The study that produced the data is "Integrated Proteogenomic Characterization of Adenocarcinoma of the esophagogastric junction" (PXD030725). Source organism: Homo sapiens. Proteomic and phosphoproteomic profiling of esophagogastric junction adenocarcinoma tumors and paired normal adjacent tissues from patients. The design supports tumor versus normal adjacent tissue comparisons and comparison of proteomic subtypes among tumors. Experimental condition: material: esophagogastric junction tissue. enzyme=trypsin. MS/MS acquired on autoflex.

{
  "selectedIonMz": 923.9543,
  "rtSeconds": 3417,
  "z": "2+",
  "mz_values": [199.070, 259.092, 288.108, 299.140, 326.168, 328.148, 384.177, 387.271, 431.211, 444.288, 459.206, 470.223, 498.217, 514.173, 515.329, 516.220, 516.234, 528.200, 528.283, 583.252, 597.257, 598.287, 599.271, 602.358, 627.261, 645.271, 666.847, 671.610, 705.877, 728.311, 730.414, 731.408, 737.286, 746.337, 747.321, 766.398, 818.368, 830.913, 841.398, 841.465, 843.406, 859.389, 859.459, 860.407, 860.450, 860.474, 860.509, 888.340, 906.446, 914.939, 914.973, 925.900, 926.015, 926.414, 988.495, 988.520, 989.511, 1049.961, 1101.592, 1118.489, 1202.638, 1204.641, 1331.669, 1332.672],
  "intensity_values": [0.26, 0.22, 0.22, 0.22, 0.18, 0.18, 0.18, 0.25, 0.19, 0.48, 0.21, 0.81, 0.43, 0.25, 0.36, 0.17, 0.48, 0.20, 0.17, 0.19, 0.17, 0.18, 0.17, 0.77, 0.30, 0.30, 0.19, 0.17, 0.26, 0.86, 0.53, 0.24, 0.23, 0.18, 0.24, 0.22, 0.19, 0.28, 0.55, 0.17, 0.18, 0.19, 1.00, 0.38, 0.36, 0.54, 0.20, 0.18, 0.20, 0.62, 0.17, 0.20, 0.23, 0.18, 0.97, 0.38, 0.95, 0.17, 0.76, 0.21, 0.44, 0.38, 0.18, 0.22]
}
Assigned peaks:
* 387.27 = y3
* 444.29 = y4
* 515.33 = y5
* 602.36 = y6
* 730.41 = y7
* 859.46 = y8
* 988.50 = y9
* 1101.59 = y10
* 1202.64 = y11
* 1331.67 = y12
* 766.40 = y14²⁺
* 830.91 = y15²⁺
* 516.23 = b5
* 645.27 = b6
* 859.39 = b8
* 841.47 = y8-H2O
* 498.22 = b5-H2O
* 627.26 = b6-H2O
* 728.31 = b7-H2O
* 841.40 = b8-H2O
* 914.94 = parent-H2O²⁺
* 259.09 = int. EE
* 431.21 = int. SLET
* 459.21 = int. EESL
* 1332.67 = y12 M+1
Top candidate: GEESLETLEEQSAGVIR
ID confidence: 0.99
PTMs: none | Calculated monoisotopic mass: 1845.8956 Da | Precursor mass error: -0.8 ppm | Explained intensity: 52% | Backbone bonds with an ion: 12 of 16 | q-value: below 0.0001 | Protein: Nesprin-3 (SYNE3, Q6ZMZ3) | Taxon: Homo sapiens